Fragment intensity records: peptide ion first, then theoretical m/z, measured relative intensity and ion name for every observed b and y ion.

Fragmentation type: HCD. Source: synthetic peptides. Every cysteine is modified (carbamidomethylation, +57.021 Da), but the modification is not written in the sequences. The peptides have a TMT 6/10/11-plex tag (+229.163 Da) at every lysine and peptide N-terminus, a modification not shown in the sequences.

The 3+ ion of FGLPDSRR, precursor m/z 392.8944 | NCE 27
175.119	40 y1
209.630	999 y3 2+
315.670	50 y5 2+
377.239	20 b1
434.260	80 b2
501.782	20 b7 2+
547.344	90 b3
759.424	180 b5

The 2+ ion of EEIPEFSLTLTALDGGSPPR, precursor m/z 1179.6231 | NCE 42
175.119	70 y1
272.172	20 y2
359.213	370 b1
369.224	140 y3
456.257	30 y4
488.255	999 b2
513.278	20 y5
570.299	559 y6
601.339	200 b3
685.326	20 y7
698.392	20 b4
798.410	10 y8
827.435	60 b5
869.448	20 y9
970.495	20 y10
974.503	20 b6
1061.535	20 b7
1083.579	20 y11
1184.627	10 y12
1384.743	10 y14
1531.812	10 y15
1757.907	10 y17

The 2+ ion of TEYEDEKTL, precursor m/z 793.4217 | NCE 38
331.218	450 b1
460.260	699 b2
590.407	430 y3
623.324	300 b3
677.351	470 b7 2+
719.450	759 y4
727.874	260 b8 2+
752.366	330 b4
834.477	370 y5
867.393	999 b5
963.520	170 y6
996.436	370 b6
1126.583	300 y7
1255.625	200 y8

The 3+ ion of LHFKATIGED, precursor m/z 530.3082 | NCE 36
134.045	245 y1
240.660	207 b2 2+
263.087	38 y2
314.194	113 b3 2+
320.109	75 y3
343.254	245 b1
433.193	38 y4
480.313	490 b2
492.823	528 b4 2+
528.342	528 b5 2+
578.866	999 b6 2+
627.382	38 b3
635.408	226 b7 2+
663.919	471 b8 2+
728.440	113 b9 2+

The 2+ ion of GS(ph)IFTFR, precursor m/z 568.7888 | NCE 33
175.119	999 y1
287.192	180 b1
322.187	350 y2
423.235	340 y3
454.190	230 b2
567.274	40 b3
570.303	240 y4
683.388	300 y5
714.343	140 b4
962.459	30 b6